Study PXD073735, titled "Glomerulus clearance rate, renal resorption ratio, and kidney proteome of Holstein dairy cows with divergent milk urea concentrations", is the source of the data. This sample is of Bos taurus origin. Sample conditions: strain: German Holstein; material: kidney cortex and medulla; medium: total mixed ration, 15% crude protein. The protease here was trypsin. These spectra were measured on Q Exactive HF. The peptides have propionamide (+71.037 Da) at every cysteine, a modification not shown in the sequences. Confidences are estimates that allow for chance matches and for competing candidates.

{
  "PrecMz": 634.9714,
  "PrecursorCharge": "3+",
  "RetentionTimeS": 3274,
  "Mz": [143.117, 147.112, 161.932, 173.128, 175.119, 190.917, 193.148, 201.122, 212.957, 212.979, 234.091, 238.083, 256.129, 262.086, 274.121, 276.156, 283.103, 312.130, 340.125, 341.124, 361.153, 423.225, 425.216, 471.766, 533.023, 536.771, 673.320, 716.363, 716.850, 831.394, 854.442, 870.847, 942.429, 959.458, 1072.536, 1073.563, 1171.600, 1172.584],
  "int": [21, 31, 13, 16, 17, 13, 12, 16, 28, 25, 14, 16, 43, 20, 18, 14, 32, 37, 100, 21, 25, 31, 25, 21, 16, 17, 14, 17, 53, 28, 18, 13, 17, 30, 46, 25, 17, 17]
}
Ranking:
  EGGGGISCVLQDGHVFEK: confident
PTMs: only the fixed ones; Molecular formula: C81H127N23O28S; Calculated mass: 1901.8942 Da; Error: -0.9 ppm; Bonds covered: 10 of 17; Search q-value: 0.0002; Protein match: Oxygen-dependent coproporphyrinogen-III oxidase, mitochondrial (CPOX, E1BKY9); Residues: 180-197; Taxon: Bos taurus; Residues whose order the peaks leave open: E1-I6, G13-V15
Annotation:
mz,ion
147.11,y1 +K
276.16,y2 +E
423.23,y3 +F
716.36,y6 +GHV
831.39,y7 +D
959.46,y8 +Q
1072.54,y9 +L
536.77,y9++
1171.60,y10 +V
673.32,y11++ +C
716.85,y12++ +S
942.43,y8-NH3
283.10,b4-H2O
340.13,b5-H2O
173.13,int IS-CO
201.12,int IS
234.09,int SC-CO
262.09,int SC
274.12,int CV
361.15,int SCV